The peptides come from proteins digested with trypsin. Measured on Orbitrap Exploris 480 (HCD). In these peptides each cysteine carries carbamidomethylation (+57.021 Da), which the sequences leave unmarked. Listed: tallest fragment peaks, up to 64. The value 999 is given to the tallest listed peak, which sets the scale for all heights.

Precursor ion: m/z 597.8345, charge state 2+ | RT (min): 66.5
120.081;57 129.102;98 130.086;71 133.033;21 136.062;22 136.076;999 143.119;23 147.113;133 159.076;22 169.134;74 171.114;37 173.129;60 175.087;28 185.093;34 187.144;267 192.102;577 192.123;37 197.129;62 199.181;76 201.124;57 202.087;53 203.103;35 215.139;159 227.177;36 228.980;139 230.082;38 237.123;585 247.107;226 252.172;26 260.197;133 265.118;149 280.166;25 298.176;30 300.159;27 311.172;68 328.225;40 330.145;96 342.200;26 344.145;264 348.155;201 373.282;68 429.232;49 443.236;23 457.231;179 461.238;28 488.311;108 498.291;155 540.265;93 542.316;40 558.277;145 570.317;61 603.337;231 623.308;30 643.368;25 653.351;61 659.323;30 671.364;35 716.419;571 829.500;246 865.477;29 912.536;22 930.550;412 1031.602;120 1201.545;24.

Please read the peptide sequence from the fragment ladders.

From precursor m/z 597.8345 and charge 2+, the neutral mass comes to 1193.654 Da.

In the y series, reading runs from the C-terminus and begins at water plus a proton (19.018):
y1 147.113: +128.095 = K
y2 260.197: +113.084 = L/I
y3 373.282: +113.085 = L/I
y4 488.311: +115.029 = D
y5 603.337: +115.026 = D
y6 716.419: +113.082 = L/I
y7 829.500: +113.081 = L/I
y8 930.550: +101.050 = T
y9 1031.602: +101.052 = T
MH+ minus the last y ion: 163.06 = Y

Assigned peptide YTTIIDDILK, theoretical mass 1193.654 Da. Caveat: nothing in these steps tells L from I.

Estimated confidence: confident
Ion assignments: 147.113 [y1 +K]; 260.197 [y2 +L]; 373.282 [y3 +I]; 488.311 [y4 +D]; 603.337 [y5 +D]; 716.419 [y6 +I]; 829.500 [y7 +I]; 930.550 [y8 +T]; 1031.602 [y9 +T]; 265.118 [b2 +YT]; 129.102 [y1-H2O]; 130.086 [y1-NH3]; 912.536 [y8-H2O]; 247.107 [b2-H2O]; 348.155 [b3-H2O]; 461.238 [b4-H2O]; 237.123 [a2]; 185.093 [internal TT-H2O]; 187.144 [internal TI-CO]; 197.129 [internal TI-H2O]; 199.181 [internal II-CO]; 203.103 [internal TT]; 215.139 [internal TI]; 227.177 [internal II]; 328.225 [internal TII]; 342.200 [internal IID]; 344.145 [internal IDD]; 457.231 [internal IIDD]; 136.076 [imm Y]